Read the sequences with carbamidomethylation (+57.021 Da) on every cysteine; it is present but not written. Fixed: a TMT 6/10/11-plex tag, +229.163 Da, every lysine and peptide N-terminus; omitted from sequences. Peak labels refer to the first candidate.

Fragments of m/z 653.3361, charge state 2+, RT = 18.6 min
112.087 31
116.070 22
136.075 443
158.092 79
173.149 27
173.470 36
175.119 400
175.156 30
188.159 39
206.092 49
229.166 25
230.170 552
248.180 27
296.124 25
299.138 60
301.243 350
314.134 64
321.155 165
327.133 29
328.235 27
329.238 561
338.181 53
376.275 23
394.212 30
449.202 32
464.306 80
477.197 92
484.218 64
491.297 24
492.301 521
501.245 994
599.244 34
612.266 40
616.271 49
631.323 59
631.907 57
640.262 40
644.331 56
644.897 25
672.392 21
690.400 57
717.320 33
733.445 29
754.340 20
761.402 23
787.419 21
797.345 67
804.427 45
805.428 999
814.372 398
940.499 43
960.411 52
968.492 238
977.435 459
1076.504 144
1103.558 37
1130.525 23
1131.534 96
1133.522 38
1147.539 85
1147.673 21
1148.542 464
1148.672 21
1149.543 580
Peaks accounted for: immonium R-NH3 (112.087), immonium Y (136.075), y1-NH3 (158.092), y1 (175.119), cleaved tag (230.170), internal PTD-H2O (296.124), internal YY-CO (299.138), a1 (301.243), internal PTD (314.134), y2-NH3 (321.155), internal YY (327.133), b1 (329.238), y2 (338.181), a2 (464.306), internal YPTD (477.197), y3-NH3 (484.218), b2 (492.301), y3 (501.245), y4-NH3 (599.244), y4 (616.271), internal PTDYY (640.262), parent-H2O++ (644.331), b4-H2O (672.392), b4 (690.400), y5 (717.320), b5-H2O (787.419), y6-NH3 (797.345), b5 (805.428), y6 (814.372), a6 (940.499), y7-NH3 (960.411), b6 (968.492), y7 (977.435)
Peptide call: VYPTDYYR
Confidence: 0.99
Lower-ranked matches: none
Modified residues: only the fixed ones; Monoisotopic mass: 1304.6604 Da; Precursor mass error: -2.1 ppm; Explained intensity: 76%; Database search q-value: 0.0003; Protein: Hydrolase-like protein (CTHT_0049390, G0SB94); Location: 172-179; Protein's organism: Chaetomium thermophilum; Order taken from the database: none

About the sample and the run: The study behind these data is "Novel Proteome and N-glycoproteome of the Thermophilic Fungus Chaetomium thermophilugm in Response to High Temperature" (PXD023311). Species of origin: Thermochaetoides thermophila. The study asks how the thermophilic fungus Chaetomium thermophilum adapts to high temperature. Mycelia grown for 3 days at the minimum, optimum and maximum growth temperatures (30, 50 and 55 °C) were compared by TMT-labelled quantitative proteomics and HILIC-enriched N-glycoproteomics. The sample: strain: CGMCC 3.17990; material: mycelium; medium: CCM medium; time: 3 days growth; temperature: 30, 50 and 55 °C mixed in one TMT set; fraction: 7. Enzyme: trypsin. Acquisition: HCD on Q Exactive Plus.